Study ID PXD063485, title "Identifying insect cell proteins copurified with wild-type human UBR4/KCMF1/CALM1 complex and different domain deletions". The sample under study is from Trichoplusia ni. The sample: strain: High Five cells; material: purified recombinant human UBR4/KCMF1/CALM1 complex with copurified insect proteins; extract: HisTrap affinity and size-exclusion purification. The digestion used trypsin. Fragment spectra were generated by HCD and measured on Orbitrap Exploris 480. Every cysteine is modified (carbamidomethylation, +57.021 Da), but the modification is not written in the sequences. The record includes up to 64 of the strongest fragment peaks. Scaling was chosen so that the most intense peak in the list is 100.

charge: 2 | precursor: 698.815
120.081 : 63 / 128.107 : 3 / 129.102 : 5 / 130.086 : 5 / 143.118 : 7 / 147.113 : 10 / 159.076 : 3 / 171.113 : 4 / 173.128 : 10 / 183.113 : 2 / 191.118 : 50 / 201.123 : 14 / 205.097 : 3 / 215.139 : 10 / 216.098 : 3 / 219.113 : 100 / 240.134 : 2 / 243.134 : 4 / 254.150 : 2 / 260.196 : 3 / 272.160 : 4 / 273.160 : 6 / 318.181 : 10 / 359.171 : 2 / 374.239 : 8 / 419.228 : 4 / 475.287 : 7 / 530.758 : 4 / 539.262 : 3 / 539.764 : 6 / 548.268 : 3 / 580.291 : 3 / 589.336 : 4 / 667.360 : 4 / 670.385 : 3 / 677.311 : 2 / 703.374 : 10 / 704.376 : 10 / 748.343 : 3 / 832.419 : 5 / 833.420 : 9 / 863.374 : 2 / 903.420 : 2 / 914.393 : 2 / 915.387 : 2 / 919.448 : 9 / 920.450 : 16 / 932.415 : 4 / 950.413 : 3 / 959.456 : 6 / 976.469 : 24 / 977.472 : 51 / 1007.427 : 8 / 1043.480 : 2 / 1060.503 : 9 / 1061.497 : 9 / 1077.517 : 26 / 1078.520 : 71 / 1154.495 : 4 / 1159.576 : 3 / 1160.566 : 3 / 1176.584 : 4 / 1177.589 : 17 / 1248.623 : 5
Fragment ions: y1+ +K at 147.113, y5+ at 548.268, y6+ +E at 677.311, y7+ +A at 748.343, y8+ +D at 863.374, y9+ +S at 950.413, y10+ +G at 1007.427, y11+ +F at 1154.495, b2+ +EL at 243.134, y1-H2O+ at 129.102, y1-NH3+ at 130.086, y2-NH3+ at 201.123, a2+ at 215.139, imm(F) at 120.081
Suggested sequence: ELFGSDAESNEAK
Est. probability: 99%
Modified residues: none
Backbone bonds with an ion: 8 of 12
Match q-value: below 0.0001
Species: Trichoplusia ni
Observed mass: 1395.615 Da
Order taken from the database: E1-L2, S9-A12